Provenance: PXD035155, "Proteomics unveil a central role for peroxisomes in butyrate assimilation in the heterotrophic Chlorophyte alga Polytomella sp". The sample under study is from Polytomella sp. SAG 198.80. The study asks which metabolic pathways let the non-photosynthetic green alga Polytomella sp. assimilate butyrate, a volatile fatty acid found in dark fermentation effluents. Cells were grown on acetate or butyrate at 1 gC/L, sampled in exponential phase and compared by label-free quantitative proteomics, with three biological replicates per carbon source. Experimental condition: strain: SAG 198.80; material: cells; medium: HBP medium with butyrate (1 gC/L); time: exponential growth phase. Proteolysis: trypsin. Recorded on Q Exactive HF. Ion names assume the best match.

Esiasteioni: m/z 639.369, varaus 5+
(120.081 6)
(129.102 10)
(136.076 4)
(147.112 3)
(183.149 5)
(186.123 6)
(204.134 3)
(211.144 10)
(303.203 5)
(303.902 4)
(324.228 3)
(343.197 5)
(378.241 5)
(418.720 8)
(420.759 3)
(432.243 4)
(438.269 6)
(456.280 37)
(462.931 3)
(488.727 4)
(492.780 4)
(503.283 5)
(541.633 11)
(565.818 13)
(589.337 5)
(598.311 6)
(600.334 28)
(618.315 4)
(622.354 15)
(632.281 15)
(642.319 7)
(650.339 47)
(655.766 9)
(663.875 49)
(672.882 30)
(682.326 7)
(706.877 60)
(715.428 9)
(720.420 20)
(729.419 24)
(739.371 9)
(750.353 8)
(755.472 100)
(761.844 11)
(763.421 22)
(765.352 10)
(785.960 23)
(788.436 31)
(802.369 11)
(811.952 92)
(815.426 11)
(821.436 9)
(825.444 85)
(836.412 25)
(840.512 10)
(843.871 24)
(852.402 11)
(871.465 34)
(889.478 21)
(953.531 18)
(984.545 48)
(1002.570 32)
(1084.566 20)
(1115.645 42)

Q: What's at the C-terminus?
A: K = lysine.

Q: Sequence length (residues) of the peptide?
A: Residue count: 31.

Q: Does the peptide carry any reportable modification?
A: Nope.

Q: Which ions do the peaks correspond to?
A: 147.112 y_1 +K, 204.134 y_2 +G, 303.203 y_3 +V, 432.243 y_4 +E, 503.283 y_5 +A, 600.334 y_6 +P, 825.444 y_8 +PQ, 953.531 y_9 +K, 1084.566 y_10 +M, 650.339 y_12++ +SQ, 706.877 y_13++ +I, 763.421 y_14++ +L, 811.952 y_15++ +P, 541.633 y_15+++, 343.197 b_3 +DVK, 456.280 b_4 +I, 1002.570 b_10, 565.818 b_12++ +AG, 622.354 b_13++ +I, 672.882 b_14++ +T, 729.419 b_15++ +I, 785.960 b_16++ +L, 129.102 y_1-H2O, 186.123 y_2-H2O, 598.311 y_11-NH3++, 438.269 b_4-H2O, 984.545 b_10-H2O, 492.780 b_10-H2O++, 663.875 b_14-H2O++, 720.420 b_15-H2O++, 183.149 int IP-CO, 211.144 int IP, 324.228 int ILP

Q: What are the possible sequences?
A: DVKIPVVGGHAGITILPLISQMKPQPAEVGK
Reliability: 0.99

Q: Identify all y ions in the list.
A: y1, y2, y3, y4, y5, y6, y8, y9, y10, y12, y13, y14 and y15.

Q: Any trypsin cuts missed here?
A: The missed-cleavage count is 1, with no cut after K3.

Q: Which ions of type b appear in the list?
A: b3, b4, b10, b12, b13, b14, b15 and b16.